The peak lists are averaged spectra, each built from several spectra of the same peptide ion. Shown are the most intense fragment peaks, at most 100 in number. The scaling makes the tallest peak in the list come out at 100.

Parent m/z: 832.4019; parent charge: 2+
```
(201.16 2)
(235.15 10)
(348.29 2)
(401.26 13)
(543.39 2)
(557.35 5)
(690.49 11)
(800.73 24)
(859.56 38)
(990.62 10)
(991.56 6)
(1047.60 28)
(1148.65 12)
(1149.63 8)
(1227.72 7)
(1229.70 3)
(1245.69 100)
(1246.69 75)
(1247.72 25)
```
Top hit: ALSM(+15.99)PTGMGIVC(+57.02)ASPR, probability 90%
Modifications: oxidation on M4 and carbamidomethylation on C12
Elemental formula: C68H118N20O22S3
Residues whose order the peaks leave open: A1-M4, G9-R16
Peak assignments: y8 at 859.56, y9 at 990.62, y10 at 1047.60, y11 at 1148.65, y12 at 1245.69, y12-H2O at 1227.72, b4-H2O at 401.26, y9 M+1 at 991.56, y11 M+1 at 1149.63, y12 M+1 at 1246.69

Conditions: Sample from Zea mays. Dissociation method: HCD. The fragment scans are low resolution (about ±0.5 m/z).